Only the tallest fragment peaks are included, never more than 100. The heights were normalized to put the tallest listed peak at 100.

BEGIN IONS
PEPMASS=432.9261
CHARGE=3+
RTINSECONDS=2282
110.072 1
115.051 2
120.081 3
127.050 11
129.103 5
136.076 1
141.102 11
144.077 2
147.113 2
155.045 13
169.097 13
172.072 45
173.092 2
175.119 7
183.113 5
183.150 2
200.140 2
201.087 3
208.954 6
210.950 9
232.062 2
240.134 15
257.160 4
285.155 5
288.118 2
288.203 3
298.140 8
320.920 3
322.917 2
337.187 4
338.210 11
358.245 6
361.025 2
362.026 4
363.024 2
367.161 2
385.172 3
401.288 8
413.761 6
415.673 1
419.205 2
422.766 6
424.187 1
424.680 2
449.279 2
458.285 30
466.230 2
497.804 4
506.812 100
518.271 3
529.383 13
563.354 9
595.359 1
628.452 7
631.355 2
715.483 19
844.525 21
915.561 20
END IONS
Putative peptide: GNLPAESVKILR
Reliability: 99%
Calculated monoisotopic mass: 1295.7561 Da; Matched intensity: 79%
Explained peaks: 141.102 internal PA-CO, 144.077 a2, 155.045 b2-NH3, 169.097 internal PA, 172.072 b2, 173.092 internal AE-CO, 175.119 y1, 201.087 internal AE, 257.160 a3, 285.155 b3, 288.118 internal AES, 288.203 y2, 298.140 internal PAE, 338.210 y9^3, 358.245 y6^2, 385.172 internal PAES, 401.288 y3, 413.761 y7-H2O^2, 422.766 y7^2, 449.279 y8-H2O^2, 458.285 y8^2, 497.804 y9-H2O^2, 506.812 y9^2, 529.383 y4, 563.354 y10^2, 628.452 y5, 715.483 y6, 844.525 y7, 915.561 y8

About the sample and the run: Sample organism: Homo sapiens. The protease here was trypsin. Fragmentation was done with HCD.